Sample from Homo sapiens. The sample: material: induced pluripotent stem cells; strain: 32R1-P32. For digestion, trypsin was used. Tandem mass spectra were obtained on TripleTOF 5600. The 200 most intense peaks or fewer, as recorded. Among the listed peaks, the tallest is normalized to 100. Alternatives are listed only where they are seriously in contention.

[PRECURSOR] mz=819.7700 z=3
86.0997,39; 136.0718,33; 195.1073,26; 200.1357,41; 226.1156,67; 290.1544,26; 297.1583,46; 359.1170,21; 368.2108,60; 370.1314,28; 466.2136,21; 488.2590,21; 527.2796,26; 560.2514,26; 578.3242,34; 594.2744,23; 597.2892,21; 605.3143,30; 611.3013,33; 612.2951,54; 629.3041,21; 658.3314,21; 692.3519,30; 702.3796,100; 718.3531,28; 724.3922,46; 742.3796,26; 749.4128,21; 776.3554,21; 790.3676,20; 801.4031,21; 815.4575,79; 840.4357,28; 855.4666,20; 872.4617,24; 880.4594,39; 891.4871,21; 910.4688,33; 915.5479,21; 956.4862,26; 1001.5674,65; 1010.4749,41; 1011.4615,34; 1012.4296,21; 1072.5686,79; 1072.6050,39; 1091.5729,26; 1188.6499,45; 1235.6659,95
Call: QNWSLLPAQAIYASVLPGELMR 0.90
Mods: none; Elemental formula: C112H177N29O31S; Precursor mass error: -0.2 ppm; Explained intensity: 26%; Bonds covered: 7 of 21; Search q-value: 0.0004; Species: Homo sapiens; Precursor neutral mass: 2456.288 Da; Residues whose order the peaks leave open: Q1-L5, P7-A8, Q9-I11, A13-V15, L16-P17, G18-R22
Peak annotations: 297.1583 (internal-PAQ), 605.3143 (y5), 611.3013 (b5-18), 629.3041 (b5), 742.3796 (b6), 815.4575 (y7), 910.4688 (b8), 1072.5686 (y10), 1091.5729 (b10-18), 1235.6659 (y11)